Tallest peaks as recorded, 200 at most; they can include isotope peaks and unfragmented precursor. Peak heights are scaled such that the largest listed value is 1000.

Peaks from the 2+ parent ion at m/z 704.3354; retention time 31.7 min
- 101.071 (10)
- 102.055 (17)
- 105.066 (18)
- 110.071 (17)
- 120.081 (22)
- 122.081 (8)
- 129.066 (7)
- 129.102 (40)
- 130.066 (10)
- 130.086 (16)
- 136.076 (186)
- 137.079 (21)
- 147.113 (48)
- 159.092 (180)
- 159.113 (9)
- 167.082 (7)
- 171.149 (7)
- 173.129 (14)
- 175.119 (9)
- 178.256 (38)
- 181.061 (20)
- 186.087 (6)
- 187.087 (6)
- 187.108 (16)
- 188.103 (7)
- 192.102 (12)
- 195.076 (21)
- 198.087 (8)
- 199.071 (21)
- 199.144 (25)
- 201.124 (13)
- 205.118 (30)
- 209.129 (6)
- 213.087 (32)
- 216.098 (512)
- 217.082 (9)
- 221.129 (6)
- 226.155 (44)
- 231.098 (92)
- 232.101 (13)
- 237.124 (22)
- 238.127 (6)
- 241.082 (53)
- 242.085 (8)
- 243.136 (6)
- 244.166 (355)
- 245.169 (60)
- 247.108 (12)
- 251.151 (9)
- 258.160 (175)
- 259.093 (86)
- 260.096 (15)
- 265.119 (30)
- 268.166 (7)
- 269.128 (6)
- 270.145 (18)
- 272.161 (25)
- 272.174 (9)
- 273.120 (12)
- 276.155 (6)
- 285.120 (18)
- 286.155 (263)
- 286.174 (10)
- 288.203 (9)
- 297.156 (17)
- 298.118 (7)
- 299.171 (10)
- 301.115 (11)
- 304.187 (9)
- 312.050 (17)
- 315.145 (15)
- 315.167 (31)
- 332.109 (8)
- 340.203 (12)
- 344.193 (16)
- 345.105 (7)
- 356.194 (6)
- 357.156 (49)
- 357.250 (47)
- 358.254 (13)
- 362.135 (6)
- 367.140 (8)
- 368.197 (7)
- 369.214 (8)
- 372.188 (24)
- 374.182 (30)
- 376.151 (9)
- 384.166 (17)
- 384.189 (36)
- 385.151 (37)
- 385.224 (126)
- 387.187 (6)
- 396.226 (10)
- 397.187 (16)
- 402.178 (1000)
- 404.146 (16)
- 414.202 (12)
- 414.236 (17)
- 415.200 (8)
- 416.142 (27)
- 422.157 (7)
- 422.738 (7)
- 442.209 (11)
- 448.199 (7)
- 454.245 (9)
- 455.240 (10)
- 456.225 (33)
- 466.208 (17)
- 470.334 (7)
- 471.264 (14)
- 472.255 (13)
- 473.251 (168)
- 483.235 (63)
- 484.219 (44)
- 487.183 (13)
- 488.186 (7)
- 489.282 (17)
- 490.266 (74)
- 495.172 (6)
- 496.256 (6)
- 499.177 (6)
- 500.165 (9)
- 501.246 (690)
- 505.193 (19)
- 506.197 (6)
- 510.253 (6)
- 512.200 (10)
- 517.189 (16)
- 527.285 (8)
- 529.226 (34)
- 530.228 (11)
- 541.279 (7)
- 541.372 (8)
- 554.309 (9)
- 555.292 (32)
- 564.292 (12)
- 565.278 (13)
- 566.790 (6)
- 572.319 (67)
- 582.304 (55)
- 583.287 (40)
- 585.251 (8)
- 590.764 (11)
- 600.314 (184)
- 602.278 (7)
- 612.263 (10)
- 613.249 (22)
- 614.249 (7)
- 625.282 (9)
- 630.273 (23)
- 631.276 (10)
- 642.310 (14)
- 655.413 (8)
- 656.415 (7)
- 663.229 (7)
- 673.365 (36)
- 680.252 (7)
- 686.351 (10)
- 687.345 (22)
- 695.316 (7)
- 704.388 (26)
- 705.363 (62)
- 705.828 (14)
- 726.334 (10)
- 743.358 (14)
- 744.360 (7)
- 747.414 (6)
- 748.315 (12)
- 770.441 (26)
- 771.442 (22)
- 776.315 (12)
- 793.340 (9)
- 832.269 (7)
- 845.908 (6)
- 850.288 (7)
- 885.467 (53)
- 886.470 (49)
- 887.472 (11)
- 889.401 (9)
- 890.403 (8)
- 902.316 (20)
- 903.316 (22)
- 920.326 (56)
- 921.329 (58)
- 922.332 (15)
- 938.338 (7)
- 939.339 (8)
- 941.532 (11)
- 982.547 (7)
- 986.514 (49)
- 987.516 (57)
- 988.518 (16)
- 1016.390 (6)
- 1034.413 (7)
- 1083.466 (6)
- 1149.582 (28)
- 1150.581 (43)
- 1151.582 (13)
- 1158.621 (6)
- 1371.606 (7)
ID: EEYTDDNALIPK, probability 99%
PTMs: none | Elemental formula: C61H94N14O24 | Theoretical neutral mass: 1406.6565 Da | Matched intensity: 22% | Backbone bonds with an ion: 10 of 11 | Stretches of unproven order: none
Ion assignments: y1 at 147.113, y2 at 244.166, y3 at 357.250, y4 at 470.334, y5 at 541.372, y6 at 655.413, y7 at 770.441, y8 at 885.467, y9 at 986.514, y10 at 1149.582, b2 at 259.093, b3 at 422.157, b8 at 938.338, y1-18 at 129.102, y1-17 at 130.086, y2-18 at 226.155, b2-18 at 241.082, b3-18 at 404.146, b4-18 at 505.193, b8-18 at 920.326, a1 at 102.055, a2 at 231.098, imm. Y at 136.076, imm. Y isotope at 137.079, a2 isotope at 232.101, b2-18 isotope at 242.085, y2 isotope at 245.169, b2 isotope at 260.096, y3 isotope at 358.254, b4-18 isotope at 506.197, y7 isotope at 771.442, y8 isotope at 886.470, y8 2nd isotope at 887.472, b8-18 isotope at 921.329, b8-18 2nd isotope at 922.332, y9 isotope at 987.516, y9 2nd isotope at 988.518

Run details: This one is from Homo sapiens. Conditions of this sample: material: cell lysate affinity pull-down; extract: anti-HA pull-down. Cleaved with trypsin. Mass spectrometer: Orbitrap Fusion Lumos. Fragmentation method: HCD.